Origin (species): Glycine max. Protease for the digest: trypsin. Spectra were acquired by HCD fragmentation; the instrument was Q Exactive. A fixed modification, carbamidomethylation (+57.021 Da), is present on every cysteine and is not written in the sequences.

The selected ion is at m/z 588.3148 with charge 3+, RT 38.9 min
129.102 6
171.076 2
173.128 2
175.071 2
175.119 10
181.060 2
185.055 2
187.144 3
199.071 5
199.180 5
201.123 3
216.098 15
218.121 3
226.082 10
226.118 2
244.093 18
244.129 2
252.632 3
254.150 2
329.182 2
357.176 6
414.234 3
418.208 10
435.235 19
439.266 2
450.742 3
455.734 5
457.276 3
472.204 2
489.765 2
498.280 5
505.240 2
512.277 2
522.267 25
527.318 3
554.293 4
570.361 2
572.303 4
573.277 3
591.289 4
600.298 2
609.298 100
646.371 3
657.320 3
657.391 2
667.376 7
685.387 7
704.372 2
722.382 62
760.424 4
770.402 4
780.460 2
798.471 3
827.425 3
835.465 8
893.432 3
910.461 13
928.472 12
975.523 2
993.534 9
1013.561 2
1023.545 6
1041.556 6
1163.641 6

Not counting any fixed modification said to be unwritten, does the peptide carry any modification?
No reportable modification.

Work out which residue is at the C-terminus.
That is arginine (R).

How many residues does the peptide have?
Its length is 16 residues.

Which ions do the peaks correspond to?
609.298 (y5), 722.382 (y6), 522.267 (y4), 435.235 (y3), 244.093 (b2), 216.098 (a2), 910.461 (b9-H2O), 928.472 (b9), 175.119 (y1), 226.082 (b2-H2O), 418.208 (y3-NH3), 993.534 (y9), 835.465 (y7), 1041.556 (b10), 357.176 (b3), 1023.545 (b10-H2O), 1163.641 (y11), 455.734 (b9-H2O++), 572.303 (a5), 770.402 (b7), 760.424 (y14++), 591.289 (y5-H2O), 252.632 (y4-H2O++), 201.123 (int IS), 218.121 (y3++), 827.425 (b8), 646.371 (y12++), 657.320 (b6), 414.234 (int LDKG), 244.129 (int DK), 472.204 (b4), 173.128 (int IS-CO), 704.372 (y6-H2O), 505.240 (y4-NH3), 1013.561 (a10), 975.523 (y9-H2O), 175.071 (int SS), 329.182 (a3), 512.277 (b10-H2O++), 600.298 (b5)

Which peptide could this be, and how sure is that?
NELDKGIGTIISSPYR (0.99)